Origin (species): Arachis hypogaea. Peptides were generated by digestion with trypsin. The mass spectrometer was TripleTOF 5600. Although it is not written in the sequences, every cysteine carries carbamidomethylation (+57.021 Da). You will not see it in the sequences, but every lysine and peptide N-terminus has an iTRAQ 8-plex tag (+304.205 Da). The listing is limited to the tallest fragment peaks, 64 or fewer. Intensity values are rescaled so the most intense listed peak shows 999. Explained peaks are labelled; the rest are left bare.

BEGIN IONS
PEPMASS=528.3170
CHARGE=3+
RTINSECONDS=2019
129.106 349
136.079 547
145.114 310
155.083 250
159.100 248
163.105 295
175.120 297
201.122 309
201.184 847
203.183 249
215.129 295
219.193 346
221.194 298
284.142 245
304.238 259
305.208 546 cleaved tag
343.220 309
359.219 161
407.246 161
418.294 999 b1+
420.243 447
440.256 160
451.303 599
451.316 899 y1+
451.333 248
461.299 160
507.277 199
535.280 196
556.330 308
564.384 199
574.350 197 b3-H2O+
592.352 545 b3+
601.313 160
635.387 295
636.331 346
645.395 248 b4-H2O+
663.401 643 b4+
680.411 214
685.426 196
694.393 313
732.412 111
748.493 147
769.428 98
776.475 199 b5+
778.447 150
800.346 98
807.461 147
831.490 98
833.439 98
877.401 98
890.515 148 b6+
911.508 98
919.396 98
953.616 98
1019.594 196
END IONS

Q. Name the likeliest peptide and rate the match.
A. LSSALNELK [98%]

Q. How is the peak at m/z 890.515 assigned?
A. Peak at m/z 890.515, assigned b6+: the first 6 residues (LSSALN), charge 1+.

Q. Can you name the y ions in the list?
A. y1.